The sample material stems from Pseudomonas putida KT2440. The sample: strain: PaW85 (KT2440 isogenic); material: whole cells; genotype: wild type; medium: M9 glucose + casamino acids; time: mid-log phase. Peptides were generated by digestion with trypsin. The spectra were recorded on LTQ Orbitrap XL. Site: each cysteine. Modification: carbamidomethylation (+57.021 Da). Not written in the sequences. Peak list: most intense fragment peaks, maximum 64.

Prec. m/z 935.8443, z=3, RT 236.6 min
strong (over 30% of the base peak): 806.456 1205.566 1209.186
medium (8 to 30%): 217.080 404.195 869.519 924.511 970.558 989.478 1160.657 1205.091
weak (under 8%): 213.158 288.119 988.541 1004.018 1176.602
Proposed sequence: TDATPPELLPMRDVVSLTGINPVTLR - tentative, 60%
Measured neutral mass: 2804.511 Da
Identified fragments:
- b2, 217.080
- b3, 288.119
- y8, 869.519
- y9, 970.558
- y21++, 1160.657
- y22++, 1209.186